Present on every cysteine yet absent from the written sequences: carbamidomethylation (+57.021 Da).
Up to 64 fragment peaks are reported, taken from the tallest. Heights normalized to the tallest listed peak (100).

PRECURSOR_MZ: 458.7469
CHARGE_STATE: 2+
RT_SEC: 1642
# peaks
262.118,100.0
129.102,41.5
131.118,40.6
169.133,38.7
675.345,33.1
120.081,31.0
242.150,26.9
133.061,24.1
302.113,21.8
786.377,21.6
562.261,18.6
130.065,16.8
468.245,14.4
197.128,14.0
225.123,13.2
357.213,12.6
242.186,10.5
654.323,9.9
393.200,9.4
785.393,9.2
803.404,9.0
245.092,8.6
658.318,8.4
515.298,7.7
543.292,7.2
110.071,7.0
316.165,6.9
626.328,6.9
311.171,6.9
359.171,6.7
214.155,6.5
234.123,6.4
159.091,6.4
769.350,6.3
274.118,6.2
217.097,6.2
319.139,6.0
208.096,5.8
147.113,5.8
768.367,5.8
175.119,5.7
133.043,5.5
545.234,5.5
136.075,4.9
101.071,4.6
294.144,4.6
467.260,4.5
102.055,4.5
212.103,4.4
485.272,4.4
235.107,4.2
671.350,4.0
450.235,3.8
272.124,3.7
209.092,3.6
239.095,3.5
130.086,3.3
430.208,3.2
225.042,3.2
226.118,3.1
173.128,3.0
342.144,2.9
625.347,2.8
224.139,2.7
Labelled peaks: 101.071 (Q immonium) | 133.061 (y1) | 159.091 (W immonium) | 214.155 (a2) | 224.139 (b2-H2O) | 225.123 (b2-NH3) | 242.150 (b2) | 302.113 (y2-NH3) | 319.139 (y2) | 357.213 (internal LKD) | 393.200 (y6-H2O²⁺) | 430.208 (internal KDW) | 450.235 (precursor-NH3²⁺) | 485.272 (internal QLKD) | 543.292 (internal LKDW) | 545.234 (y4-NH3) | 562.261 (y4) | 658.318 (y5-NH3) | 675.345 (y5) | 785.393 (y6-H2O) | 786.377 (y6-NH3) | 803.404 (y6)
Likeliest peptide: IQLKDWN, confident, 99%
PTMs: none
Monoisotopic mass: 915.4814 Da
Precursor error: -2.4 ppm
Bonds covered: 5 of 6
Protein match: Fibrinogen gamma chain (Fgg, Q8VCM7)
Observed mass: 915.479 Da
Order not fixed by the main ion series: K4-D5

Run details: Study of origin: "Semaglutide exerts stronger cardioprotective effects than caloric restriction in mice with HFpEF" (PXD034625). Taxonomy: Mus musculus. Sample details: material: blood plasma. Cleavage enzyme: trypsin. The technique used to fragment the peptides was HCD.